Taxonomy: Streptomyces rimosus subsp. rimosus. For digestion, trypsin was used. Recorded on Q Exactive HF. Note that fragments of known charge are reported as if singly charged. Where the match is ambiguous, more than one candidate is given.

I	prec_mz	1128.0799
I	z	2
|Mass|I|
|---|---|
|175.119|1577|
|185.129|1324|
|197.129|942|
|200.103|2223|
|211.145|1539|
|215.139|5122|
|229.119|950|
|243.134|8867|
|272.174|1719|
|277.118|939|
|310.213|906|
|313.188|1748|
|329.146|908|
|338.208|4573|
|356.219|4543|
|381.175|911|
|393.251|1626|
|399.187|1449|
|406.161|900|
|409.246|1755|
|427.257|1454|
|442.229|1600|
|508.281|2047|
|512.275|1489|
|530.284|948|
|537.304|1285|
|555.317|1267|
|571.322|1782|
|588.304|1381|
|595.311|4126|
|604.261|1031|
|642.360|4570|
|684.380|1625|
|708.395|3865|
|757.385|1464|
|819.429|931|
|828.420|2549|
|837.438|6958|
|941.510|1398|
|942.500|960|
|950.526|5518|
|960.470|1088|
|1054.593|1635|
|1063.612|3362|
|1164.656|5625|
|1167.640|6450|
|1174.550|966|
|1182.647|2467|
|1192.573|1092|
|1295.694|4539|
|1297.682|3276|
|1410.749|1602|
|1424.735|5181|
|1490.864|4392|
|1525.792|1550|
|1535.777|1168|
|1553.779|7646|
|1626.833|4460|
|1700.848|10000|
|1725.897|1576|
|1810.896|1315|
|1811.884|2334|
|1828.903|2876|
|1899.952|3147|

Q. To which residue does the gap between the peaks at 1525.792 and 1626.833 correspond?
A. The residue matching the gap of 101.041 is threonine (T), residue mass 101.048.

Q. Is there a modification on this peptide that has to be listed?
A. No, nothing to report.

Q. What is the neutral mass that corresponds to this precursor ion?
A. (m/z − 1.00728) × 2 = 2254.145 Da.

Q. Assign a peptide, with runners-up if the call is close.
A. DLSTLVTDIDGALLADAPALDR (prob. 90%)

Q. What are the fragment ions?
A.
175.119 y1
571.322 y5
642.360 y6
757.385 y7
828.420 y8
941.510 y9
1054.593 y10
1182.647 y12
1297.682 y13
1525.792 y15
1626.833 y16
1725.897 y17
229.119 b2
530.284 b5
399.187 b4-H2O
512.275 b5-H2O

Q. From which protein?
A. Ureidoglycolate lyase (SRIMR7_25895, A0ABY3Z5M3), residues 25 to 46.

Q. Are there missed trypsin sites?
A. Zero.

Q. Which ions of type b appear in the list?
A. b2 and b5.